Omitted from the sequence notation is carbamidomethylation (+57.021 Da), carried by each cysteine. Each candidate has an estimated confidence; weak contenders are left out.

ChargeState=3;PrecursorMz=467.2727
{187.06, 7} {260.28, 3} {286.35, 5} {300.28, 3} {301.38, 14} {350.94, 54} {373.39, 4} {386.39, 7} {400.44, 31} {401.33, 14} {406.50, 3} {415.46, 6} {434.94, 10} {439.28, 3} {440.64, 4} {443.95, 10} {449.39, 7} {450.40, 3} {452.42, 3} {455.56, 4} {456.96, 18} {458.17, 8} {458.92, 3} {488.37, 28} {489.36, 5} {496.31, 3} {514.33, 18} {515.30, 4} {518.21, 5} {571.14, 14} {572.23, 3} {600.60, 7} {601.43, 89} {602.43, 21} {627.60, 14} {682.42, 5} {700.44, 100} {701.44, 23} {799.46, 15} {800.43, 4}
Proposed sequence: ISAEIGEVIDLLK
Est. probability: 0.99
Mods: none; Chemical formula: C63H110N14O21; Monoisotopic mass: 1398.7970 Da; Error: -0.5 ppm; Matched intensity: 82%; Backbone bonds with an ion: 8 of 12; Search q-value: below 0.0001; Neutral mass: 1398.796 Da; Stretches of unproven order: I1-S2, A3-I5, E7-V8
Assigned peaks: 260.28 (y2), 373.39 (y3), 488.37 (y4), 601.43 (y5), 301.38 (y5(2+)), 415.46 (y7(2+)), 443.95 (y8(2+)), 600.60 (y11(2+)), 514.33 (b5), 286.35 (b6(2+)), 799.46 (b8), 400.44 (b8(2+)), 456.96 (b9(2+)), 571.14 (b11(2+)), 627.60 (b12(2+)), 434.94 (y8-H2O(2+)), 496.31 (b5-H2O), 350.94 (y6(2+) or b7(2+)), 700.44 (y6 or b7), 489.36 (y4 iso1), 515.30 (b5 iso1), 602.43 (y5 iso1), 800.43 (b8 iso1)

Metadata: Species: Magallana gigas. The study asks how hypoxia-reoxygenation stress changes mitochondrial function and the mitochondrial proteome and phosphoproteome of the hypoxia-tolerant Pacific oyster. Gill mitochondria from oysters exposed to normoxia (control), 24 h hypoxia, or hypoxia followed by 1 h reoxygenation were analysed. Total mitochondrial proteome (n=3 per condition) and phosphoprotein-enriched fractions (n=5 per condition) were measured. The digesting enzyme was trypsin. The fragment scans are low resolution (about ±0.5 m/z).